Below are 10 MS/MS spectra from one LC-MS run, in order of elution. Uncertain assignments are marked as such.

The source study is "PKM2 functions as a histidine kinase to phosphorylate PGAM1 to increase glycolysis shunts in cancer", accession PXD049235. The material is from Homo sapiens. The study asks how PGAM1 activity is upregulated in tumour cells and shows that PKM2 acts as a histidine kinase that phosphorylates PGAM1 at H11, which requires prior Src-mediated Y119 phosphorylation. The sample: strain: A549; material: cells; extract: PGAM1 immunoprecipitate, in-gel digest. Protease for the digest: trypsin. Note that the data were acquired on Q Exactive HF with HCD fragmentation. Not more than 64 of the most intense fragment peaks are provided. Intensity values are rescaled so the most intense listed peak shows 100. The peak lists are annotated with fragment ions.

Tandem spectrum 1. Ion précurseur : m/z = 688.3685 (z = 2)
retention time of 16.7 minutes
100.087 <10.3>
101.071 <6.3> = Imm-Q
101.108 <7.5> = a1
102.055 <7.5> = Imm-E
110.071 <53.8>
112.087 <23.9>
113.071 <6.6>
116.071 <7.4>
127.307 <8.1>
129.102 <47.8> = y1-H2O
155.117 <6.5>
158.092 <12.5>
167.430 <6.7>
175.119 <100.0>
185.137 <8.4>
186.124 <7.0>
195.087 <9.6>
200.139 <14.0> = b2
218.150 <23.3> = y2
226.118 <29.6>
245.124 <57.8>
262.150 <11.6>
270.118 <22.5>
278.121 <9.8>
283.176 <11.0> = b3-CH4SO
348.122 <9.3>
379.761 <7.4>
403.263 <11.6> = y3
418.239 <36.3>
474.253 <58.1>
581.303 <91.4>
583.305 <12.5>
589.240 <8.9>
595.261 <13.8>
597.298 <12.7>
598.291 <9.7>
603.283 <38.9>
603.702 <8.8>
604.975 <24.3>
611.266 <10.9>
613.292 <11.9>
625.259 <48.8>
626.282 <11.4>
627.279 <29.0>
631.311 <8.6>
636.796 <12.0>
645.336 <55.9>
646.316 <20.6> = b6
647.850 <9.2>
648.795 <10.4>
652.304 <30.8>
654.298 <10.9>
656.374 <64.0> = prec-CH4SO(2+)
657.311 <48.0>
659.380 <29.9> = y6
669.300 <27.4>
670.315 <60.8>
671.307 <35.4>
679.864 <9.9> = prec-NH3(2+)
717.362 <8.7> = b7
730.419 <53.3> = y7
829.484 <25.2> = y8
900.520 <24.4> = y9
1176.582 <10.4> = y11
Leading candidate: KAM[Oxidation]EAVAAQGK[Carbamidomethyl]AK
Match confidence: moderate
Neutral mass: 1374.722 Da

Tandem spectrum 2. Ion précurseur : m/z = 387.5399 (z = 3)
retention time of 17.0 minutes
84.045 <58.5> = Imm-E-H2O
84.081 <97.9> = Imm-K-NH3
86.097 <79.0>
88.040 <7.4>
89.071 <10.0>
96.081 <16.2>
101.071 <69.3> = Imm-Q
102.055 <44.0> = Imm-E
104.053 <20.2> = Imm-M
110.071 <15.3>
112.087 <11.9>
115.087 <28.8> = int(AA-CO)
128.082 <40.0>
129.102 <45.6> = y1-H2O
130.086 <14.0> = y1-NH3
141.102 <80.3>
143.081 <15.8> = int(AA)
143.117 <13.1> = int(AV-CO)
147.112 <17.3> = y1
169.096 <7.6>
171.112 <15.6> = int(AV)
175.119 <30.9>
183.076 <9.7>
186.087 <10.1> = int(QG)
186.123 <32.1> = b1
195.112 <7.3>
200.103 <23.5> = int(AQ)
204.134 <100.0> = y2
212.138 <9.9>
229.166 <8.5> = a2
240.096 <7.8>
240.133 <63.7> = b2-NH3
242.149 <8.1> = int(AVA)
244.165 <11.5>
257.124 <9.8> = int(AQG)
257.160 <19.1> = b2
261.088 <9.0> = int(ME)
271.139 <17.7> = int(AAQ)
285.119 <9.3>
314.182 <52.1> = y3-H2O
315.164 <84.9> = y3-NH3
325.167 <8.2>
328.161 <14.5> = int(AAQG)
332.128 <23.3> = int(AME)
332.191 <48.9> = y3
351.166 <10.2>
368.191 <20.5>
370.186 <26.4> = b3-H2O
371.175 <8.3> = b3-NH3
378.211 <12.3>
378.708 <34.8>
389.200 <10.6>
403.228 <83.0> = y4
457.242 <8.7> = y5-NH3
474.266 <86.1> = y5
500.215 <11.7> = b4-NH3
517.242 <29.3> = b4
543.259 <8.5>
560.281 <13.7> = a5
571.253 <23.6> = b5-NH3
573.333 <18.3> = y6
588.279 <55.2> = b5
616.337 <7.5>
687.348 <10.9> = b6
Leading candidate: [Carbamidomethyl]-KAMEAVAAQGK
Match confidence: moderate
Other contenders: K[Carbamidomethyl]AMEAVAAQGK, very weak
Neutral mass: 1159.598 Da

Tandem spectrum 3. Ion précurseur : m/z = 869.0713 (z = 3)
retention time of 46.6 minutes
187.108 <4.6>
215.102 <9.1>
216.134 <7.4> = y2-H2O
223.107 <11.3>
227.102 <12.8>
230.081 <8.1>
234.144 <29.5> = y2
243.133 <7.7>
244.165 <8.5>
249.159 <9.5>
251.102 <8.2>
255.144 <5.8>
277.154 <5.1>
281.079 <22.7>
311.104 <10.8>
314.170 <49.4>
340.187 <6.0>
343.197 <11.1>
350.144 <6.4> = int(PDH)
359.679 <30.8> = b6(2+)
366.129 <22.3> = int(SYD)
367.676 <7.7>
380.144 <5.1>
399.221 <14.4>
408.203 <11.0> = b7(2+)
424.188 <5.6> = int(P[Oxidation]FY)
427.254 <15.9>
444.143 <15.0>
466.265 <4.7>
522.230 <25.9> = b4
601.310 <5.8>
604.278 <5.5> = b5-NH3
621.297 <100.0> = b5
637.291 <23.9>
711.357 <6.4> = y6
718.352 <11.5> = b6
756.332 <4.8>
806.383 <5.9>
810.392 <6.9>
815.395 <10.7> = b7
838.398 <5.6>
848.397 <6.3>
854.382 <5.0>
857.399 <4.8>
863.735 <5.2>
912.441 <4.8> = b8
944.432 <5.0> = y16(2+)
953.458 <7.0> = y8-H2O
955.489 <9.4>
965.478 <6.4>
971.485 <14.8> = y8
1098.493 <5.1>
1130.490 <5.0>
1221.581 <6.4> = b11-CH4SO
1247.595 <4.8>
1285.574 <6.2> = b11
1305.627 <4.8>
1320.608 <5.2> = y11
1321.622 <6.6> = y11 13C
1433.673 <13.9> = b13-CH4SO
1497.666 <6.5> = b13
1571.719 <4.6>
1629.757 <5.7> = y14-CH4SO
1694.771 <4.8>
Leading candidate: RSYDVPPPPM[Oxidation]EPDHP[Oxidation]FYSNISK
Match confidence: very weak
Other contenders: RSYDVPPPPM[Oxidation]EPDH[Oxidation]PFYSNISK, very weak
Neutral mass: 2604.192 Da

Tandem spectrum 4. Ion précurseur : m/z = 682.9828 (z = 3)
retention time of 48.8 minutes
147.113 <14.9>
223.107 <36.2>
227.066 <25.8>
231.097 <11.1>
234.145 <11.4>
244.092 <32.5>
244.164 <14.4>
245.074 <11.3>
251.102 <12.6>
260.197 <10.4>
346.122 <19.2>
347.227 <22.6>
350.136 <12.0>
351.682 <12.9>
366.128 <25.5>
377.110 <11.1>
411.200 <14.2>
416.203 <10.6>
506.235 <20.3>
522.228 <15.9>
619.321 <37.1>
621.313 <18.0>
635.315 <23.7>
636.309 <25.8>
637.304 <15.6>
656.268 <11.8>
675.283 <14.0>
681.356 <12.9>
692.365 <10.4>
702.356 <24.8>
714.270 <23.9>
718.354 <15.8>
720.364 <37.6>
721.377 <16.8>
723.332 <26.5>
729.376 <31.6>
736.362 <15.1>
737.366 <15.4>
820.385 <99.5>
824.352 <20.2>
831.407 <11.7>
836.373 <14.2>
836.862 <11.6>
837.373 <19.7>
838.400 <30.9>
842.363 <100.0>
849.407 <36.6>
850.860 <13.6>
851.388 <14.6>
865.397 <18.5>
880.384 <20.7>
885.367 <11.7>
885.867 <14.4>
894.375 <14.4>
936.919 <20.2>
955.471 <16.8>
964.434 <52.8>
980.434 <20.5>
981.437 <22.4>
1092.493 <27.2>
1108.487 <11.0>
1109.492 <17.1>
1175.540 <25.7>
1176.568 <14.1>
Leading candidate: unidentified
Neutral mass: 2045.927 Da

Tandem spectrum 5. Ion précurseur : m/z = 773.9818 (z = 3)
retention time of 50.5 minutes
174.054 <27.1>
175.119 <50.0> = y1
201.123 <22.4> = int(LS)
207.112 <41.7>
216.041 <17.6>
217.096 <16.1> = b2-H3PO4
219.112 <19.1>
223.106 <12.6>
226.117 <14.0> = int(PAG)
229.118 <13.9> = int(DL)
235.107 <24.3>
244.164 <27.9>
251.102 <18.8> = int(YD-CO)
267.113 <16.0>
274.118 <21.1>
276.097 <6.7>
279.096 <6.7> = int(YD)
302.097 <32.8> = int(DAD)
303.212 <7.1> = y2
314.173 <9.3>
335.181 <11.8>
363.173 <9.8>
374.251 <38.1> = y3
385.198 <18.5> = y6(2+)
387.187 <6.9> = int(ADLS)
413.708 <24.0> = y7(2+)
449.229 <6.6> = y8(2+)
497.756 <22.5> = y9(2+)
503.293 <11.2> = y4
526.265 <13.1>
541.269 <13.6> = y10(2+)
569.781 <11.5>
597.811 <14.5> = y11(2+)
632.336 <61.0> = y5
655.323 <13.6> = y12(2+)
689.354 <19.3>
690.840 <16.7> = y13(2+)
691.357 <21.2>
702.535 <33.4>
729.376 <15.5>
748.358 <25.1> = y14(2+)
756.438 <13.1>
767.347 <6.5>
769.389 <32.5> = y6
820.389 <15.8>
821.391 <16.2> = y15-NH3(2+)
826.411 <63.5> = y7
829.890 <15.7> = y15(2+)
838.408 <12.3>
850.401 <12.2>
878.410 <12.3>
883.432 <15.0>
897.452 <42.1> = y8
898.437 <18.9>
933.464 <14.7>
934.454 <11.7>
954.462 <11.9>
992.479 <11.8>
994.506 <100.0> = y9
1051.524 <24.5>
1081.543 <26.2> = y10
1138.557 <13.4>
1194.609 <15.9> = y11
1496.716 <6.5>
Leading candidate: FS[Phospho]C[Carbamidomethyl]WYDADLSPAGHEEAKR at M+1
Match confidence: strong
Other contenders: FSC[Carbamidomethyl]WY[Phospho]DADLSPAGHEEAKR at M+1, very weak
Backbone bonds with an ion: 15 of 18 | Protein: Probable phosphoglycerate mutase 4 (PGAM4, Q8N0Y7) | Residues: 22-40 | Taxon: Homo sapiens | Neutral mass: 2318.924 Da (M+1 peak)

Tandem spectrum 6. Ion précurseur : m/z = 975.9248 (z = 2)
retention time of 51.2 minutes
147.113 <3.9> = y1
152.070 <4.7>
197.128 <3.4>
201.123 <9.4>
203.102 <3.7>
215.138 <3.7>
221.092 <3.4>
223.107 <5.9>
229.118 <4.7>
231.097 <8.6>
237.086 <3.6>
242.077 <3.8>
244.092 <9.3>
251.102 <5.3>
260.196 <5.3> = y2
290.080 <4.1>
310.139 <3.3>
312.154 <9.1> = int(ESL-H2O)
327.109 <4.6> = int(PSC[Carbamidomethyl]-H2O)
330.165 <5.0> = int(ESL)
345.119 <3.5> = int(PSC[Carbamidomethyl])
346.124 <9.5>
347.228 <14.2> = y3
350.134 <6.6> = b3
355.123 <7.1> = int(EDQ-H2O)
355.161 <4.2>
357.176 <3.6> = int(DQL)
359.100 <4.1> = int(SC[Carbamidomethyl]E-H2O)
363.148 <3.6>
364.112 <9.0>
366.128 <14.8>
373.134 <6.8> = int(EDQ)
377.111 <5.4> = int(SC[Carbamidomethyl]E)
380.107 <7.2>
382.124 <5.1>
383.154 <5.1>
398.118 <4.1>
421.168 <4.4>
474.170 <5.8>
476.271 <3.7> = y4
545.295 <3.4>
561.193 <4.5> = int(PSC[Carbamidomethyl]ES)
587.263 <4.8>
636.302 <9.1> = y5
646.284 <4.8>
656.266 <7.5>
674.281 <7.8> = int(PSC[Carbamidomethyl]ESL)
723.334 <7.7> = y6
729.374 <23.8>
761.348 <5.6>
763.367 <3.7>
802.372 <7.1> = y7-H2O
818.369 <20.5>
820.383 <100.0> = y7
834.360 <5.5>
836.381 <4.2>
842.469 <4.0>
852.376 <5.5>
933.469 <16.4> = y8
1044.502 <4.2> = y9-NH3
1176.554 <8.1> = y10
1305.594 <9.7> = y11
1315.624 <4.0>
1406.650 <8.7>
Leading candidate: YADLT[Phospho]EDQLPSC[Carbamidomethyl]ESLK at M+2
Match confidence: very strong
Backbone bonds with an ion: 11 of 15 | Protein: Phosphoglycerate mutase 1 (PGAM1, P18669) | Residues: 142-157 | Taxon: Homo sapiens | Neutral mass: 1949.835 Da (M+2 peak)

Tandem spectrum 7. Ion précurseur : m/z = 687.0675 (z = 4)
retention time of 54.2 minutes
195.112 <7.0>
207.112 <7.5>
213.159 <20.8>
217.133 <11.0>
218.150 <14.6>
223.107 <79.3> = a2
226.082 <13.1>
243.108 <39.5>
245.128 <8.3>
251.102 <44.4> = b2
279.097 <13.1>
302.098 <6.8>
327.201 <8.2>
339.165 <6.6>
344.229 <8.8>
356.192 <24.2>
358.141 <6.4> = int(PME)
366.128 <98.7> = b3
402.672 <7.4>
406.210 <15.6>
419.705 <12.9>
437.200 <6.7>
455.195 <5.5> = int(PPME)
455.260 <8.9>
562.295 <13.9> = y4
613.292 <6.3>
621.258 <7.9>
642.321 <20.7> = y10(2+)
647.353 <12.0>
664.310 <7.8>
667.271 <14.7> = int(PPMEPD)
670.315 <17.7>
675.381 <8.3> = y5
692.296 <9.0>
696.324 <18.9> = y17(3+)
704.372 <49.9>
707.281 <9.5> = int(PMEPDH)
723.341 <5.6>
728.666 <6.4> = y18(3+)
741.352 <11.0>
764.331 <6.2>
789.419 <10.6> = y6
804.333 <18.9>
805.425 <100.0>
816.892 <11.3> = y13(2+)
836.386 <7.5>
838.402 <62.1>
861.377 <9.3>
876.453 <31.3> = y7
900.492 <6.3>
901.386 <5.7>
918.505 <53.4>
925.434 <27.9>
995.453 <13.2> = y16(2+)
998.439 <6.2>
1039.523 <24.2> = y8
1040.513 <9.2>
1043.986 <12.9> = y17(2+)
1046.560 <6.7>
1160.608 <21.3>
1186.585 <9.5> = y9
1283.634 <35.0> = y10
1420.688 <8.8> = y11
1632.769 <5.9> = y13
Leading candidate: SYDVPPPPMEPDHPFYSNISK[Carbamidomethyl]DR
Match confidence: moderate
Other contenders: SYDVPPPPMEPDHPFYSNISKD[Carbamidomethyl]R, very weak
Neutral mass: 2744.241 Da

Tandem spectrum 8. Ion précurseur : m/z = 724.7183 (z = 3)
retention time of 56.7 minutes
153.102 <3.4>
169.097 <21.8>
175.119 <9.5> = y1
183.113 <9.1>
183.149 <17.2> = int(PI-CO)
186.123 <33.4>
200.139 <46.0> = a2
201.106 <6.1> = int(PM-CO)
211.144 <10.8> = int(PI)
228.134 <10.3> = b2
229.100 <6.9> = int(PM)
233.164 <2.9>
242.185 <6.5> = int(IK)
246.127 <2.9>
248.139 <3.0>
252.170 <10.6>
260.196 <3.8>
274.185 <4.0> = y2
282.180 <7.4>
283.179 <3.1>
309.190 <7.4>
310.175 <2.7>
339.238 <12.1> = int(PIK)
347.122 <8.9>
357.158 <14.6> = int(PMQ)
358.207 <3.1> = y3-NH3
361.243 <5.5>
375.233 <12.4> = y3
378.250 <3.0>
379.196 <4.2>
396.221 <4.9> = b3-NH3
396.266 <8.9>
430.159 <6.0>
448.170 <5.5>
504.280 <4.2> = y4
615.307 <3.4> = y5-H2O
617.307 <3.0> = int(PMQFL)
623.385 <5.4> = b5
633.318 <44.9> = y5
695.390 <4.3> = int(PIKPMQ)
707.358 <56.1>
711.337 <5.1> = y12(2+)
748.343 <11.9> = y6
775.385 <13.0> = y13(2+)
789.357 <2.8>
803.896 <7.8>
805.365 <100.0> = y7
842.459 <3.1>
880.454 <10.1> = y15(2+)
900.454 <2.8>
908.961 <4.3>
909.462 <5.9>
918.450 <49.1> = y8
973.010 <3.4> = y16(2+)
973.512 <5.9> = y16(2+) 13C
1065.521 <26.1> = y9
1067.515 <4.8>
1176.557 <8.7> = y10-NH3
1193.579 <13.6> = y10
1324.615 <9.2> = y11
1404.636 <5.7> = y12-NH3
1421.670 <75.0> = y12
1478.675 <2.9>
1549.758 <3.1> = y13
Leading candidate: NLK[Carbamidomethyl]PIKPMQFLGDEETVR
Match confidence: moderate
Neutral mass: 2171.133 Da

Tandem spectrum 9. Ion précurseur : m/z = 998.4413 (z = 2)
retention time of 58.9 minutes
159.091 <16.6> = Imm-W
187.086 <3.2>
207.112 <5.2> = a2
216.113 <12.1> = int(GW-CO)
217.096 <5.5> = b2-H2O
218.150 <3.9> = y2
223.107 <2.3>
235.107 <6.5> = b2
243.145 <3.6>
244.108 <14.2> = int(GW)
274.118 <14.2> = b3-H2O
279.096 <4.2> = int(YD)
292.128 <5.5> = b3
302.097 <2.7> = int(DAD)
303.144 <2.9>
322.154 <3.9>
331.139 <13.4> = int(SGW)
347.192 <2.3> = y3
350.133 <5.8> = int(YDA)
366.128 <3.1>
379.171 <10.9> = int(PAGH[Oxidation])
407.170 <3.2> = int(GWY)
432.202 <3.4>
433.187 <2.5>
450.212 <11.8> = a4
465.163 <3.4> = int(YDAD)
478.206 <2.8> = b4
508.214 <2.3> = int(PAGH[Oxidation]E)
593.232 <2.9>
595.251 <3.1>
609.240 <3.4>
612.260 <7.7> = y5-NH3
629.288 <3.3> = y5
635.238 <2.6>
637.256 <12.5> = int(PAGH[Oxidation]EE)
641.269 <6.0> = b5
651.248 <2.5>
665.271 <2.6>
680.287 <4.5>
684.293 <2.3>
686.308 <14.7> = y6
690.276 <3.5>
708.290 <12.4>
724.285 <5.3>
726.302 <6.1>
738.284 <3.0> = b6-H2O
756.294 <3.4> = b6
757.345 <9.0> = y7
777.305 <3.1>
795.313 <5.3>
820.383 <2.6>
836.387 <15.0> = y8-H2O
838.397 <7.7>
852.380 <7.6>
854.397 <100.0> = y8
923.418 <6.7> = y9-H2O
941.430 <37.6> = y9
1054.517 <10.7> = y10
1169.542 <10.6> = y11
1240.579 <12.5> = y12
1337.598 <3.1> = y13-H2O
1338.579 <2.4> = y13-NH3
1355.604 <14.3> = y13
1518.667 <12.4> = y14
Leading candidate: FSGWYDADLSPAGH[Oxidation]EEAK
Match confidence: moderate
Neutral mass: 1994.868 Da

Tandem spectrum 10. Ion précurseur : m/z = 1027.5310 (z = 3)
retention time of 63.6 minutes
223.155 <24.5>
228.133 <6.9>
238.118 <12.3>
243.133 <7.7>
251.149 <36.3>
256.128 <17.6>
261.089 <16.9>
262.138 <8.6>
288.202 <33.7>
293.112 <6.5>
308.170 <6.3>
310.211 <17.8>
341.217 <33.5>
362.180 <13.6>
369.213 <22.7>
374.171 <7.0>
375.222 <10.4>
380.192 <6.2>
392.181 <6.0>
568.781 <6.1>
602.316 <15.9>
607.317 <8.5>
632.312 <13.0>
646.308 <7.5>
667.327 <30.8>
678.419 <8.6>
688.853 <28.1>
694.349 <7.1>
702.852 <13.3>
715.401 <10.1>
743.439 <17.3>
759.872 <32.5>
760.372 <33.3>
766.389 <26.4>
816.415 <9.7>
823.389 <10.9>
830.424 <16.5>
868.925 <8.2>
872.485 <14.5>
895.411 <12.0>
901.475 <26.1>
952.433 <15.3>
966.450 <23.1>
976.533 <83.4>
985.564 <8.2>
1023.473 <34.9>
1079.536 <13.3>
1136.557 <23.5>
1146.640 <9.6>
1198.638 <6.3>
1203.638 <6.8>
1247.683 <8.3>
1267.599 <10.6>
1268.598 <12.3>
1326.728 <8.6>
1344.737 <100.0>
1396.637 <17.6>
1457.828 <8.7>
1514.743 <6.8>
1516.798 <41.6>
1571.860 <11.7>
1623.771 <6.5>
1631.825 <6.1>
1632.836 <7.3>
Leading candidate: none found
Neutral mass: 3079.571 Da